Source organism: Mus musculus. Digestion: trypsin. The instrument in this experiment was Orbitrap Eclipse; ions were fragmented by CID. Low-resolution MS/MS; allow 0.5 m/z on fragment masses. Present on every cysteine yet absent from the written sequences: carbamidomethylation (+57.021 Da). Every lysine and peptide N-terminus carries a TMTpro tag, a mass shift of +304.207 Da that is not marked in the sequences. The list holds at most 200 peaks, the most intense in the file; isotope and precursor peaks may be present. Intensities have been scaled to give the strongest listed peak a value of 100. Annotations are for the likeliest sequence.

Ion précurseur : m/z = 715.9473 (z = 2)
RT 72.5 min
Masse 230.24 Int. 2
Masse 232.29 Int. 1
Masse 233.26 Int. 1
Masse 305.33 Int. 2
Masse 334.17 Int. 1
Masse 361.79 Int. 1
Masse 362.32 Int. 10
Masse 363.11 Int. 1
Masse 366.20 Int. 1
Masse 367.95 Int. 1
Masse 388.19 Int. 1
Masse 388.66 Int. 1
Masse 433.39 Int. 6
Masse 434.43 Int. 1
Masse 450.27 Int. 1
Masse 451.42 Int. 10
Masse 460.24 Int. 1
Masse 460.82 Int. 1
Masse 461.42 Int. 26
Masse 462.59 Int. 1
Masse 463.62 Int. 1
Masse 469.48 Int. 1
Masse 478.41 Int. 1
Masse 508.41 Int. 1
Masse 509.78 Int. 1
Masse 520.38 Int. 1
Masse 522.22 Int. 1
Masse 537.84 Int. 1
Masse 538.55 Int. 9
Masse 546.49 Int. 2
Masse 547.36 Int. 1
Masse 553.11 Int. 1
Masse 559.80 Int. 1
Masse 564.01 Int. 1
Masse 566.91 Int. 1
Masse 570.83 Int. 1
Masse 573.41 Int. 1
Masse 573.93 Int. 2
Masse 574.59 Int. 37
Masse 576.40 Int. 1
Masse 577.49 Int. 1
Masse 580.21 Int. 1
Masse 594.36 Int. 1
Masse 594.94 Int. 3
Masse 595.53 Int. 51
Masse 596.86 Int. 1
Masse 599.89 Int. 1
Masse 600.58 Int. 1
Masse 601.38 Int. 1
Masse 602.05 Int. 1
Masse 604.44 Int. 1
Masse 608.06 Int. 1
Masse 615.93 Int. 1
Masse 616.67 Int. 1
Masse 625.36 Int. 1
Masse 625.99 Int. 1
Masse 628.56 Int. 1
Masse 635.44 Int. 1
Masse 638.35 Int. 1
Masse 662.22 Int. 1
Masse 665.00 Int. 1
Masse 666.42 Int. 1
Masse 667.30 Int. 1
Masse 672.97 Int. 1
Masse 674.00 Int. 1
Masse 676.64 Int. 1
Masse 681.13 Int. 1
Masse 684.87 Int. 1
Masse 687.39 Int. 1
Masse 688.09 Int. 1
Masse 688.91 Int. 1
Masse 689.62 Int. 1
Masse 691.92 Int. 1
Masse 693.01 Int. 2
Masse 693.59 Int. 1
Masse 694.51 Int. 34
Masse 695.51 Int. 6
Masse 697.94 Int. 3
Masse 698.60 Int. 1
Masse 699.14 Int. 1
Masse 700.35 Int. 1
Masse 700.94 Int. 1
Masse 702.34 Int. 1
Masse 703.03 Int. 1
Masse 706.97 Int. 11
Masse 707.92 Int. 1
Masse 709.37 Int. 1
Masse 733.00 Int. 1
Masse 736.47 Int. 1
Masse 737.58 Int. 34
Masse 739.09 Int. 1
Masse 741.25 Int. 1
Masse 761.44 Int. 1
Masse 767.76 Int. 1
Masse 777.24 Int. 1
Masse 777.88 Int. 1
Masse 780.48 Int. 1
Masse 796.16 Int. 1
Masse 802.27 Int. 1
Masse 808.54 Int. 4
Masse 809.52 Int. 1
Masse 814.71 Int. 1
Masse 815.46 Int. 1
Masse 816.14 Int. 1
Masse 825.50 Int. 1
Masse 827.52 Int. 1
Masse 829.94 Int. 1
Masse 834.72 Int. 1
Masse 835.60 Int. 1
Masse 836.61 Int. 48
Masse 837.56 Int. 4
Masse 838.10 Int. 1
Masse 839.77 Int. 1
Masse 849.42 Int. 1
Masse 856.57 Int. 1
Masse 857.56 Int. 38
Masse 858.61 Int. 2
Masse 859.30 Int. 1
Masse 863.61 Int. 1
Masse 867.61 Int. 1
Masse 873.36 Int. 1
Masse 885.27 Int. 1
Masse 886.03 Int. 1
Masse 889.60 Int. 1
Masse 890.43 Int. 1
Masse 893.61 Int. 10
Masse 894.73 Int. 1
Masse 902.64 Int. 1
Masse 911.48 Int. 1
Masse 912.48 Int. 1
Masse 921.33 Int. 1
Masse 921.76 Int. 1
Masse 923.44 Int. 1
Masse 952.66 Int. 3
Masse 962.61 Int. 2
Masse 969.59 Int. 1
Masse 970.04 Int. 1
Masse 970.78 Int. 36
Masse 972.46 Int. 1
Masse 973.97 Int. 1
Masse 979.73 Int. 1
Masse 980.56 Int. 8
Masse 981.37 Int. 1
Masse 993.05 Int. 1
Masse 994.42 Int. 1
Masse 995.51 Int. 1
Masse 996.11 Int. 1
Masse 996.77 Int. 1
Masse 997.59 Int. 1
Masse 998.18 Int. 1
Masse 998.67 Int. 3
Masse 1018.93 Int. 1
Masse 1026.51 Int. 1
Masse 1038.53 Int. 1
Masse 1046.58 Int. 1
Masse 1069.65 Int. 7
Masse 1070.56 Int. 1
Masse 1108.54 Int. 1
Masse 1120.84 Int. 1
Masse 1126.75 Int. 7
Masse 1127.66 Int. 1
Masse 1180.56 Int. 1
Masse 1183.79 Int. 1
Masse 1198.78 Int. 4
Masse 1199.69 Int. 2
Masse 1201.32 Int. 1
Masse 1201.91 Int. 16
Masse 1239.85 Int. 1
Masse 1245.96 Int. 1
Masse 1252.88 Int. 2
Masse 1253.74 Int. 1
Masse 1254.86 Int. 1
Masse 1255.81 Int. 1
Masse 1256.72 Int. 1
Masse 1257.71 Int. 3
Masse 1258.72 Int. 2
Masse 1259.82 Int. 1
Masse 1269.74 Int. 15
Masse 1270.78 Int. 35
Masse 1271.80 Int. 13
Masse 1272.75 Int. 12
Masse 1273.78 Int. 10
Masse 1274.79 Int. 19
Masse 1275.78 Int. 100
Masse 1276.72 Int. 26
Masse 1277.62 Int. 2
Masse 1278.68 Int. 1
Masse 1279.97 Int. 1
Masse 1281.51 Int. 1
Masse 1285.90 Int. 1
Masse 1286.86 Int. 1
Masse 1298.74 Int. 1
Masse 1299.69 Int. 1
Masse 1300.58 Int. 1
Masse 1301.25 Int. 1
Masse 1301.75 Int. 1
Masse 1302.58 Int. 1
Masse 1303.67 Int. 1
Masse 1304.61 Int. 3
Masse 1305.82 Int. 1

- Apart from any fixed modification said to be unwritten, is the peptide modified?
  No modification to report.

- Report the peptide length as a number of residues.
  The peptide is 8 residues long.

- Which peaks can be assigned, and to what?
  451.42 y1
538.55 y2
595.53 y3
694.51 y4
857.56 y5
970.78 y6
1069.65 y7
362.32 b1
461.42 b2
574.59 b3
737.58 b4
836.61 b5
893.61 b6
980.56 b7
546.49 a3
808.54 a5
706.97 precursor-H2O++
462.59 b2 isotope
695.51 y4 isotope
837.56 b5 isotope
858.61 y5 isotope
894.73 b6 isotope
981.37 b7 isotope
1070.56 y7 isotope

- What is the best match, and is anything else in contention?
  GVLYVGSK
Est. probability: 0.99
Not ruled out: none

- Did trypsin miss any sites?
  Zero.

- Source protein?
  Alpha-synuclein (Snca, O55042), residues 36 to 43 (not unique: other genes encoding it, 1).